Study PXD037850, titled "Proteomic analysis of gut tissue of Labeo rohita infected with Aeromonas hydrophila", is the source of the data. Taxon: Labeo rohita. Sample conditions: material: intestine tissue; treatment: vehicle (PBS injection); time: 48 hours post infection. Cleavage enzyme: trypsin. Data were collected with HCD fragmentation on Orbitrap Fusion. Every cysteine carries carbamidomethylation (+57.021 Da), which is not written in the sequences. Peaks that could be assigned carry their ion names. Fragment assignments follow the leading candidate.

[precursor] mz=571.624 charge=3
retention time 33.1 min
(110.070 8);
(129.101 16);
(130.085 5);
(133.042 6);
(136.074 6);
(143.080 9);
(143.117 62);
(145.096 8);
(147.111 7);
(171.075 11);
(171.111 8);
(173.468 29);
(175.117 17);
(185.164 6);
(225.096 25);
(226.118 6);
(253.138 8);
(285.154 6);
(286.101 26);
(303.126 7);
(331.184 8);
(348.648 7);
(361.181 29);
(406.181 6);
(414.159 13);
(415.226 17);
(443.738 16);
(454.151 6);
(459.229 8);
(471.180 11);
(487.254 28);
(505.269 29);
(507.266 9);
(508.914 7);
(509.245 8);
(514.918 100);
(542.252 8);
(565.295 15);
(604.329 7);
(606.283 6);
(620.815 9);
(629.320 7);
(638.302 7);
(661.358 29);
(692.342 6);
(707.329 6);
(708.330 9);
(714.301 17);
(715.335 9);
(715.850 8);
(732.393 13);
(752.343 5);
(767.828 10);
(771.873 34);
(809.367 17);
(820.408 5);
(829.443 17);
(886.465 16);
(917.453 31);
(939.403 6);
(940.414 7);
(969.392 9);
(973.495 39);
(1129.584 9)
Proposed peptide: unassigned
Measured neutral mass: 1711.850 Da